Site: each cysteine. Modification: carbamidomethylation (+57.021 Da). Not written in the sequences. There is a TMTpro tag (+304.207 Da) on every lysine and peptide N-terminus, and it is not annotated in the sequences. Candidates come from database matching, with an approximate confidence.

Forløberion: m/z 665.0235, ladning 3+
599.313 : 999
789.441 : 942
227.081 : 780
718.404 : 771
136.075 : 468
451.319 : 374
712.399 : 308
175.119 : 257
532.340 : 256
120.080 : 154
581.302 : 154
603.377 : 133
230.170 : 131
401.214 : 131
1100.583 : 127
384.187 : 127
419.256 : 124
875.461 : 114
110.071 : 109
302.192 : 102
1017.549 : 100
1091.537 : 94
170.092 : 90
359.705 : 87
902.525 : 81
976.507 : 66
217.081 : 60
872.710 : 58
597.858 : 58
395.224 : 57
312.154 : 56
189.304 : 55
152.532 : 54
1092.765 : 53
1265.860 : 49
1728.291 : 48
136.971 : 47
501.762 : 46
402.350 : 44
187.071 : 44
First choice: NLADALDTYIPTPER (confident)
PTMs: only the fixed ones
Chemical formula: C82[13C]7H142N20[15N]2O29
Precursor error: -0.1 ppm
Share of listed intensity explained: 69%
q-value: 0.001
Measured neutral mass: 1992.049 Da
Peptide ends: one end was not made by the enzyme
Stretches of unproven order: P11-T12, P13-E14
Ions assigned:
  136.08 Imm-Y
  175.12 y(1)
  187.07 AD internal
  217.08 DT internal
  384.19 y(3)-NH3
  401.21 y(3)
  419.26 b(1)
  532.34 b(2)
  581.30 y(5)-H2O
  599.31 y(5)
  603.38 b(3)
  712.40 y(6)
  718.40 b(4)
  789.44 b(5)
  875.46 y(7)
  902.53 b(6)
  976.51 y(8)
  1017.55 b(7)
  1091.54 y(9)
  1100.58 b(8)-H2O

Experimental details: The protease here was trypsin. Run on Orbitrap Exploris 480. Fragment peaks have been charge-reduced to 1+ wherever their charge could be determined.